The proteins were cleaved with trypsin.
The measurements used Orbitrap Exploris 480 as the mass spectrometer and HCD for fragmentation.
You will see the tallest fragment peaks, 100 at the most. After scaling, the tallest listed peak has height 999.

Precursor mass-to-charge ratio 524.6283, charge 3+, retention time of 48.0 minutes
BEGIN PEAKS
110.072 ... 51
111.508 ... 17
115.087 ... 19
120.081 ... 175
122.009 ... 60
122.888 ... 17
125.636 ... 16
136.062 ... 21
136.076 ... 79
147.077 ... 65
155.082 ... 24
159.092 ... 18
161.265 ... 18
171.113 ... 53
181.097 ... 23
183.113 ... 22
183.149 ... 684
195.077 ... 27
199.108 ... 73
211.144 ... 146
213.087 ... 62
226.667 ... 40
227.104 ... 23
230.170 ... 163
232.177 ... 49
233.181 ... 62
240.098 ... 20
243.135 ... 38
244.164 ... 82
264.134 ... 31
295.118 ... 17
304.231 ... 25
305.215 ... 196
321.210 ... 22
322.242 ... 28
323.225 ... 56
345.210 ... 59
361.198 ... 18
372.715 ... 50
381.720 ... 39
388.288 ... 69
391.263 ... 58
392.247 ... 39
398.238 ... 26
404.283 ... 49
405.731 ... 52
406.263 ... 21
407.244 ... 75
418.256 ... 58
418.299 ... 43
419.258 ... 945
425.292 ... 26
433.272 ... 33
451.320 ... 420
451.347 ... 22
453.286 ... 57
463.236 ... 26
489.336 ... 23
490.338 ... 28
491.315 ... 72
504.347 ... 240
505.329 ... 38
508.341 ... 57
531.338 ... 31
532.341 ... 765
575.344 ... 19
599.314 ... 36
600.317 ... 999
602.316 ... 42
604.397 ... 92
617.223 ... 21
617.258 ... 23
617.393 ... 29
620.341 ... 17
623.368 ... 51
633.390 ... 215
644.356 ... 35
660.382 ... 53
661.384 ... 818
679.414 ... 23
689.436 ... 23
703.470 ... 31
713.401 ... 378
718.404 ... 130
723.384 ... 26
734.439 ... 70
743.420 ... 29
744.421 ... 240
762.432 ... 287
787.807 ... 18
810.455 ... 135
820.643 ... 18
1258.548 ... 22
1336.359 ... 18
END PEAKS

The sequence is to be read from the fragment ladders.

With m/z 524.6283 and charge 3+, the precursor has a neutral mass of 1570.863 Da.

y ladder (C-terminus first), start = water + proton (19.018):
y1 451.320: +432.302 = K(+304.21)
y2 600.317: +148.997 = C(+45.99)
y3 713.401: +113.084 = L/I
y4 810.455: +97.054 = P
Difference between MH+ and the last y ion: 761.42 = an unassigned stretch

b fragments, read from the N-terminus, starting with one proton (1.007):
b1 419.258: +418.251 = N with the terminal +304.21
b2 532.341: +113.083 = L/I
b3 661.384: +129.043 = E
b4 762.432: +101.048 = T

The peptide comes out as [+304.2071]-NLETPLC[+45.9877]K[+304.2071], calculated mass 1570.871 Da. The masses do not tell L from I, so that choice is not read from the ladders.

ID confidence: 99%
Peak identities:
ion	m/z
y1	451.32
y2	600.32
y3	713.40
y4	810.46
y4++	405.73
b1	419.26
b2	532.34
b3	661.38
b4	762.43
b3-NH3	644.36
b4-H2O	744.42
a1	391.26
a2	504.35
a3	633.39
a4	734.44
int(TP-CO)	171.11
int(TP-H2O)	181.10
int(PL-CO)	183.15
int(TP)	199.11
int(PL)	211.14
int(LE)	243.14
intact tag	305.22